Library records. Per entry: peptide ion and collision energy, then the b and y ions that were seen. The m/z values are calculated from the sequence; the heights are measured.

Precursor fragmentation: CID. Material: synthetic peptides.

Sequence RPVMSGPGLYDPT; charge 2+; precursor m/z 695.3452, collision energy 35
217.118 : 2174 [y2]
314.665 : 580 [b6²⁺]
332.145 : 1014 [y3]
353.230 : 290 [b3]
391.703 : 145 [b8²⁺]
448.245 : 1160 [b9²⁺]
484.270 : 870 [b4]
495.209 : 1160 [y4]
529.776 : 1014 [b10²⁺]
571.302 : 1594 [b5]
587.290 : 5508 [b11²⁺]
608.293 : 580 [y5]
628.324 : 1305 [b6]
635.816 : 8984 [b12²⁺]
665.314 : 580 [y6]
762.367 : 870 [y7]
782.398 : 435 [b8]
819.388 : 435 [y8]
895.482 : 3333 [b9]
906.420 : 580 [y9]
1037.461 : 435 [y10]
1058.545 : 5073 [b10]
1173.572 : 10000 [b11]
1270.625 : 145 [b12]

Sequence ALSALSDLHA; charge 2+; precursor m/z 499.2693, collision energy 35
185.128 : 1428 [b2]
227.114 : 714 [y2]
272.160 : 408 [b3]
340.198 : 612 [y3]
343.198 : 510 [b4]
407.209 : 1428 [y8²⁺]
455.225 : 10000 [y4]
456.282 : 2754 [b5]
463.751 : 612 [y9²⁺]
542.257 : 3774 [y5]
543.314 : 1327 [b6]
655.341 : 2245 [y6]
658.341 : 714 [b7]
726.378 : 714 [y7]
771.425 : 2347 [b8]
813.410 : 4490 [y8]

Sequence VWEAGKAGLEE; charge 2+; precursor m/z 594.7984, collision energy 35
277.103 : 300 [y2]
286.155 : 5000 [b2]
371.698 : 100 [b7²⁺]
387.703 : 400 [y8²⁺]
390.187 : 100 [y3]
415.198 : 1801 [b3]
447.209 : 300 [y4]
456.751 : 100 [b9²⁺]
486.235 : 2100 [b4]
518.246 : 700 [y5]
521.272 : 2300 [b10²⁺]
543.256 : 500 [b5]
545.264 : 1100 [y10²⁺]
646.341 : 500 [y6]
671.351 : 500 [b6]
703.362 : 4099 [y7]
742.388 : 400 [b7]
774.399 : 5801 [y8]
799.410 : 200 [b8]
903.442 : 10000 [y9]
912.494 : 1300 [b9]
1041.536 : 1000 [b10]

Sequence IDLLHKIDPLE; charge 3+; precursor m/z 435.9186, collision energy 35
148.060 : 1400 [y1]
229.118 : 400 [b2]
261.145 : 100 [y2]
296.676 : 200 [b5²⁺]
342.202 : 300 [b3]
358.197 : 3501 [y3]
417.266 : 1700 [b7²⁺]
426.235 : 1899 [y7²⁺]
455.286 : 300 [b4]
473.224 : 400 [y4]
474.779 : 600 [b8²⁺]
482.777 : 100 [y8²⁺]
523.306 : 500 [b9²⁺]
539.319 : 1700 [y9²⁺]
579.848 : 10000 [b10²⁺]
596.832 : 1200 [y10²⁺]
714.403 : 800 [y6]

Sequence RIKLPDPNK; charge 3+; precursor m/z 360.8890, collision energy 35
147.113 : 1200 [y1]
199.647 : 400 [b3²⁺]
256.189 : 5698 [b4²⁺]
261.156 : 800 [y2]
270.192 : 700 [b2]
285.648 : 10000 [y5²⁺]
304.716 : 1400 [b5²⁺]
342.190 : 4099 [y6²⁺]
362.229 : 200 [b6²⁺]
398.287 : 4199 [b3]
410.756 : 300 [b7²⁺]
462.779 : 100 [y8²⁺]
467.777 : 1700 [b8²⁺]
473.235 : 900 [y4]
511.371 : 6099 [b4]
570.288 : 4600 [y5]
608.424 : 200 [b5]
683.372 : 100 [y6]
723.451 : 600 [b6]

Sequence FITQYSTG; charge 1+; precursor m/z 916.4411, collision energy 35
362.207 : 300 [b3]
427.182 : 400 [y4]
490.266 : 1700 [b4]
555.241 : 700 [y5]
653.329 : 10000 [b5]
656.289 : 2500 [y6]
740.361 : 3301 [b6]
841.409 : 6899 [b7]

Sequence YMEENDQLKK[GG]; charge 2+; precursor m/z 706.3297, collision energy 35
261.156 : 500 [y1]
295.111 : 3101 [b2]
373.214 : 100 [y5²⁺]
389.251 : 3501 [y2]
424.154 : 2100 [b3]
430.235 : 200 [y6²⁺]
494.757 : 400 [y7²⁺]
502.335 : 2800 [y3]
553.196 : 1500 [b4]
559.278 : 4800 [y8²⁺]
576.255 : 100 [b9²⁺]
624.798 : 4099 [y9²⁺]
630.393 : 4199 [y4]
667.239 : 1500 [b5]
745.420 : 3401 [y5]
782.266 : 2400 [b6]
859.463 : 6299 [y6]
910.325 : 600 [b7]
988.506 : 6899 [y7]
1023.409 : 1300 [b8]
1117.548 : 10000 [y8]
1248.589 : 1200 [y9]

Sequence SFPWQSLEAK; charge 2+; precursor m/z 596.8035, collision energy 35
235.108 : 300 [b2]
479.753 : 10000 [y8²⁺]
547.309 : 200 [y5]
675.367 : 100 [y6]
958.499 : 1300 [y8]

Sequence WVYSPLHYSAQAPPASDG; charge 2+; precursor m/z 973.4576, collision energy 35
446.188 : 1000 [y5]
536.250 : 200 [b4]
543.241 : 10000 [y6]
614.278 : 1899 [y7]
705.836 : 100 [y14²⁺]
742.337 : 300 [y8]
750.867 : 200 [b13²⁺]
799.394 : 400 [b14²⁺]
813.374 : 400 [y9]
834.912 : 1400 [b15²⁺]
878.428 : 900 [b16²⁺]
883.446 : 200 [b7]
900.406 : 200 [y10]
935.942 : 600 [b17²⁺]
1046.509 : 100 [b8]
1133.542 : 400 [b9]
1200.528 : 200 [y12]
1204.579 : 400 [b10]
1332.637 : 1600 [b11]
1403.674 : 6802 [b12]
1410.665 : 700 [y14]
1500.727 : 300 [b13]

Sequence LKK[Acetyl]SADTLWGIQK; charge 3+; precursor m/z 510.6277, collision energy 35
242.186 : 200 [b2]
275.171 : 100 [y2]
285.684 : 300 [b5²⁺]
316.182 : 1400 [y5²⁺]
343.198 : 500 [b6²⁺]
372.724 : 600 [y6²⁺]
388.255 : 300 [y3]
393.721 : 700 [b7²⁺]
423.248 : 500 [y7²⁺]
445.277 : 3201 [y4]
450.263 : 4700 [b8²⁺]
480.761 : 100 [y8²⁺]
499.324 : 900 [b4]
543.303 : 1801 [b9²⁺]
570.361 : 200 [b5]
571.814 : 300 [b10²⁺]
628.356 : 400 [b11²⁺]
631.356 : 10000 [y5]
644.848 : 100 [y11²⁺]
685.388 : 700 [b6]
692.385 : 1400 [b12²⁺]
708.896 : 100 [y12²⁺]
744.440 : 700 [y6]
786.436 : 1100 [b7]
845.488 : 400 [y7]
899.520 : 1400 [b8]

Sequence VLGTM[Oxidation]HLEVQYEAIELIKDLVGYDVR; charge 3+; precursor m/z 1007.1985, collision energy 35
389.214 : 323 [y3]
518.264 : 323 [b5]
532.790 : 323 [y9²⁺]
552.278 : 484 [y4]
562.792 : 161 [b10²⁺]
589.332 : 484 [y10²⁺]
609.299 : 2742 [y5]
644.324 : 323 [b11²⁺]
645.874 : 484 [y11²⁺]
655.323 : 645 [b6]
708.367 : 2097 [y6]
710.396 : 645 [y12²⁺]
744.364 : 1936 [b13²⁺]
766.938 : 645 [y13²⁺]
768.407 : 1290 [b7]
800.906 : 1129 [b14²⁺]
802.456 : 968 [y14²⁺]
821.452 : 2258 [y7]
865.427 : 2097 [b15²⁺]
897.450 : 1613 [b8]
921.969 : 1451 [b16²⁺]
936.479 : 10000 [y8]
948.509 : 968 [y16²⁺]
978.511 : 3386 [b17²⁺]
996.518 : 1451 [b9]
1012.539 : 323 [y17²⁺]
1042.558 : 323 [b18²⁺]
1062.073 : 2097 [y18²⁺]
1064.573 : 3872 [y9]
1100.072 : 2419 [b19²⁺]
1124.577 : 1129 [b10]
1126.594 : 3547 [y19²⁺]
1156.614 : 645 [b20²⁺]
1177.658 : 1613 [y10]
1183.136 : 2742 [y20²⁺]
1206.148 : 968 [b21²⁺]
1234.659 : 645 [b22²⁺]
1251.666 : 4839 [y21²⁺]
1287.640 : 645 [b11]
1290.742 : 1129 [y11]
1316.191 : 645 [b23²⁺]
1325.183 : 1451 [y22²⁺]
1373.704 : 8066 [b24²⁺]
1375.707 : 968 [y23²⁺]
1404.218 : 806 [y24²⁺]
1416.683 : 806 [b12]
1419.784 : 968 [y12]
1423.238 : 323 [b25²⁺]
1460.760 : 323 [y25²⁺]
1487.720 : 645 [b13]
1532.868 : 161 [y13]
1600.804 : 806 [b14]
1603.905 : 323 [y14]
1729.847 : 323 [b15]
1842.931 : 484 [b16]
1956.015 : 645 [b17]

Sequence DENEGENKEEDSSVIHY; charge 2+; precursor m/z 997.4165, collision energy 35
319.140 : 3201 [y2]
359.120 : 200 [b3]
432.224 : 1600 [y3]
488.162 : 400 [b4]
531.293 : 400 [y4]
545.184 : 100 [b5]
618.325 : 700 [y5]
645.242 : 400 [b11²⁺]
660.807 : 200 [y11²⁺]
674.226 : 500 [b6]
688.758 : 300 [b12²⁺]
705.357 : 5200 [y6]
732.274 : 400 [b13²⁺]
753.839 : 2000 [y13²⁺]
781.808 : 300 [b14²⁺]
788.269 : 300 [b7]
818.360 : 600 [y14²⁺]
820.384 : 1801 [y7]
838.350 : 300 [b15²⁺]
875.382 : 4199 [y15²⁺]
906.880 : 10000 [b16²⁺]
916.364 : 1899 [b8]
939.903 : 6001 [y16²⁺]
949.426 : 1899 [y8]
1045.407 : 1700 [b9]
1078.469 : 2800 [y9]
1174.449 : 1801 [b10]
1206.564 : 1300 [y10]
1289.476 : 6499 [b11]
1320.607 : 2600 [y11]
1376.508 : 500 [b12]
1449.649 : 400 [y12]
1463.541 : 400 [b13]
1506.671 : 1700 [y13]
1562.609 : 2200 [b14]
1635.713 : 200 [y14]
1675.693 : 6401 [b15]

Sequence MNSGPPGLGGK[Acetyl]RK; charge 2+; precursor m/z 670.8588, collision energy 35
246.091 : 600 [b2]
303.214 : 400 [y2]
333.123 : 300 [b3]
350.727 : 100 [y6²⁺]
379.238 : 200 [y7²⁺]
390.144 : 300 [b4]
427.764 : 900 [y8²⁺]
473.319 : 400 [y3]
476.290 : 8901 [y9²⁺]
487.197 : 300 [b5]
504.801 : 4700 [y10²⁺]
519.755 : 200 [b11²⁺]
530.341 : 1400 [y4]
548.317 : 10000 [y11²⁺]
584.250 : 300 [b6]
587.362 : 5498 [y5]
597.806 : 1100 [b12²⁺]
605.339 : 3201 [y12²⁺]
641.271 : 400 [b7]
700.446 : 1200 [y6]
754.355 : 700 [b8]
757.468 : 1899 [y7]
811.377 : 300 [b9]
854.521 : 5000 [y8]
951.573 : 4299 [y9]
1008.595 : 2100 [y10]
1038.504 : 200 [b11]
1095.627 : 1801 [y11]
1194.605 : 1200 [b12]
1209.670 : 300 [y12]

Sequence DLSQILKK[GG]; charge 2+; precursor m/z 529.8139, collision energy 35
229.118 : 2500 [b2]
261.156 : 3301 [y1]
316.150 : 1100 [b3]
372.242 : 400 [y5²⁺]
389.251 : 5098 [y2]
399.740 : 100 [b7²⁺]
415.758 : 5400 [y6²⁺]
444.209 : 1300 [b4]
502.335 : 10000 [y3]
557.293 : 3501 [b5]
615.419 : 6299 [y4]
670.377 : 3101 [b6]
743.477 : 2300 [y5]
798.472 : 800 [b7]
830.509 : 5200 [y6]